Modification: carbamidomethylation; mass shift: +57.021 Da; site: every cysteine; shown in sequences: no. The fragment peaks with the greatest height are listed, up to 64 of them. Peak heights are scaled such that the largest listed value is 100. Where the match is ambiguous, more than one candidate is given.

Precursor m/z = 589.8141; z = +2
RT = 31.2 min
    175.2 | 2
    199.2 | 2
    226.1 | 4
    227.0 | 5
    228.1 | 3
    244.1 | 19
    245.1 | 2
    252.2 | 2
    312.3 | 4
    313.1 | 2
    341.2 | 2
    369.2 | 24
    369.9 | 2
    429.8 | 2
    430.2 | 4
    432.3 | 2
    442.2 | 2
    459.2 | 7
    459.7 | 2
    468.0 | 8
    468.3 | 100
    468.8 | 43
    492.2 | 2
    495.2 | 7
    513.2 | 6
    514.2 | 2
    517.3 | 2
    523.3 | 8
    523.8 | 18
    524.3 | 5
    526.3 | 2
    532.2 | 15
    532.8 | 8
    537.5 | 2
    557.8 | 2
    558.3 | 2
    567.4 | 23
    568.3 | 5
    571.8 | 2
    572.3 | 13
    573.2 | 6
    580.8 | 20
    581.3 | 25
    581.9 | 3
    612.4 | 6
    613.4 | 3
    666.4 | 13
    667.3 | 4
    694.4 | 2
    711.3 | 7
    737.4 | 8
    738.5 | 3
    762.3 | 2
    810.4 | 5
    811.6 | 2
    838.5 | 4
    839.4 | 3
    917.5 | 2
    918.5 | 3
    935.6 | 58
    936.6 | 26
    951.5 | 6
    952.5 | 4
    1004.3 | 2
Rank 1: DQPTAVVVGHR
Reliability: 99%
Modifications: none; Elemental formula: C50H83N17O16; Precursor mass error: -5.7 ppm; Matched intensity: 69%; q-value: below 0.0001; Source protein: cGMP-dependent protein kinase (AB1Y20_012674, A0AB34ILH4); Location: 475-485; Species: Prymnesium parvum; Residues whose order the peaks leave open: H10-R11
Fragment matches:
    175.2 | 2 = none
    199.2 | 2 = none
    226.1 | 4 = b2-H2O
    227.0 | 5 = b2-NH3
    228.1 | 3 = none
    244.1 | 19 = b2
    245.1 | 2 = none
    252.2 | 2 = none
    312.3 | 4 = y2
    313.1 | 2 = none
    341.2 | 2 = b3
    369.2 | 24 = y3
    369.9 | 2 = none
    429.8 | 2 = none
    430.2 | 4 = none
    432.3 | 2 = none
    442.2 | 2 = b4
    459.2 | 7 = none
    459.7 | 2 = none
    468.0 | 8 = none
    468.3 | 100 = y4
    468.8 | 43 = none
    492.2 | 2 = none
    495.2 | 7 = b5-H2O
    513.2 | 6 = b5
    514.2 | 2 = b5 M+1
    517.3 | 2 = none
    523.3 | 8 = none
    523.8 | 18 = y10-H2O++ or y10-NH3++
    524.3 | 5 = none
    526.3 | 2 = none
    532.2 | 15 = y10++
    532.8 | 8 = none
    537.5 | 2 = none
    557.8 | 2 = none
    558.3 | 2 = none
    567.4 | 23 = y5
    568.3 | 5 = y5 M+1
    571.8 | 2 = none
    572.3 | 13 = none
    573.2 | 6 = none
    580.8 | 20 = prec-H2O++
    581.3 | 25 = none
    581.9 | 3 = none
    612.4 | 6 = b6
    613.4 | 3 = b6 M+1
    666.4 | 13 = y6
    667.3 | 4 = y6 M+1
    694.4 | 2 = none
    711.3 | 7 = b7
    737.4 | 8 = y7
    738.5 | 3 = y7 M+1
    762.3 | 2 = none
    810.4 | 5 = b8
    811.6 | 2 = none
    838.5 | 4 = y8
    839.4 | 3 = y8 M+1
    917.5 | 2 = y9-H2O
    918.5 | 3 = y9-NH3
    935.6 | 58 = y9
    936.6 | 26 = y9 M+1
    951.5 | 6 = none
    952.5 | 4 = none
    1004.3 | 2 = none

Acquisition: The biological source of the sample is Prymnesium parvum. Sample details: strain: 12B1; material: lyophilized cell pellet; extract: tryptic peptides (urea/SDS lysate). The digest was prepared with trypsin. The peptide ions were fragmented by CID; the mass spectrometer was Orbitrap Fusion. Fragments were measured at unit resolution, so match them within 0.5 m/z.